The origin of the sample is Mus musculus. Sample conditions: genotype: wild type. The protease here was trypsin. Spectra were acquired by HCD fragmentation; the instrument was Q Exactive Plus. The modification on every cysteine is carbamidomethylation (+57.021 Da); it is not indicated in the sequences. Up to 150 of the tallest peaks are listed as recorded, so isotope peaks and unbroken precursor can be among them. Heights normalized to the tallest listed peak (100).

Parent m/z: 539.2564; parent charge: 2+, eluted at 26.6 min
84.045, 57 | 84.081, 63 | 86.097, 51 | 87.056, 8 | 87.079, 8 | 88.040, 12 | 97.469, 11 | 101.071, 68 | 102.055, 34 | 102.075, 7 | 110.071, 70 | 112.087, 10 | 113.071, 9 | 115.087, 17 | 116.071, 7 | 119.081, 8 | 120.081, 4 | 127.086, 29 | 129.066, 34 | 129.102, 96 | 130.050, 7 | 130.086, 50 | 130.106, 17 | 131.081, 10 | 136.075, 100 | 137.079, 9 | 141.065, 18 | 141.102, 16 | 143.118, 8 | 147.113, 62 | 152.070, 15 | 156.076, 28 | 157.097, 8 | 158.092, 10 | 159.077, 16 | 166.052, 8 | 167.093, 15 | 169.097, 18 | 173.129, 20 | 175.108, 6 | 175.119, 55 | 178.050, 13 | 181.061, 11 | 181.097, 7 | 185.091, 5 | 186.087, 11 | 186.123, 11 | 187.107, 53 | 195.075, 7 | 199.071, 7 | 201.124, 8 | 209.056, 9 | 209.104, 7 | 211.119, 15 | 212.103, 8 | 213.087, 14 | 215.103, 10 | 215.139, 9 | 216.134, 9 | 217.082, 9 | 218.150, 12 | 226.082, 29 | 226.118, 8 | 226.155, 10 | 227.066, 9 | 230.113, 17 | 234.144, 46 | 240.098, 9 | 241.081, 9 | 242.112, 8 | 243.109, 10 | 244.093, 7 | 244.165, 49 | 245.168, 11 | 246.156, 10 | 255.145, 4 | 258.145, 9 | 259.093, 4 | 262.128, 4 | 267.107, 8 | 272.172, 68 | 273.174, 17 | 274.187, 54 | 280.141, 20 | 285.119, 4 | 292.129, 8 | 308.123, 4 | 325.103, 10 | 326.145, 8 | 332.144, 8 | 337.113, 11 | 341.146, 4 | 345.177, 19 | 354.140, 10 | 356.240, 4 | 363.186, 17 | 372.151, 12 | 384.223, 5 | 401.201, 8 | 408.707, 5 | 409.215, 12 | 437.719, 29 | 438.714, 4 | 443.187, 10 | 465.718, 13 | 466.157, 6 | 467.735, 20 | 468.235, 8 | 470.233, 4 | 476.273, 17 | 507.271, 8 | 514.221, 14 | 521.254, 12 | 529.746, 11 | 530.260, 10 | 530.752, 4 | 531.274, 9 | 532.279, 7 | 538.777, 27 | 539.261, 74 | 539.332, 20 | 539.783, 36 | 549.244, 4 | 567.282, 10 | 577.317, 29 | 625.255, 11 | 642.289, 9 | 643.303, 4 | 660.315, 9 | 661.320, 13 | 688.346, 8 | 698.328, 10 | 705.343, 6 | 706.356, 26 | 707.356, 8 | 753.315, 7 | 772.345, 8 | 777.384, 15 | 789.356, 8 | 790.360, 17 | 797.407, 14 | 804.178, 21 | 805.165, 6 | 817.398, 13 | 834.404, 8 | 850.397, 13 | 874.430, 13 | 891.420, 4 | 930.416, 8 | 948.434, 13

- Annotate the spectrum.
  84.045 (immonium E-H2O), 84.081 (immonium K-NH3), 86.097 (immonium L/I), 87.056 (immonium N), 101.071 (immonium Q), 102.055 (a1), 102.075 (immonium Q isotope), 129.102 (y1-H2O), 130.086 (y1-NH3), 130.106 (y1-H2O isotope), 147.113 (y1), 216.134 (y2-H2O), 226.082 (b2-H2O), 227.066 (b2-NH3), 234.144 (y2), 244.093 (b2), 345.177 (y3-H2O), 354.140 (b3-H2O), 363.186 (y3), 372.151 (b3), 408.707 (y7-H2O^2), 476.273 (y4), 577.317 (y5), 688.346 (y6-H2O), 706.356 (y6), 707.356 (y6 isotope), 817.398 (y7-NH3), 834.404 (y7)

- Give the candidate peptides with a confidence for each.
  ENQETLESK, probability 99%

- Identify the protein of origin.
  STE20-like serine/threonine-protein kinase (Slk, O54988), residues 472 to 480.

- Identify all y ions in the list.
  y1, y2, y3, y4, y5, y6 and y7.

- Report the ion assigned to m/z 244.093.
  At m/z 244.093 the ion is b2, which denotes the first 2 residues (EN), charge 1+.

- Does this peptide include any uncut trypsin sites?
  Missed sites: 0.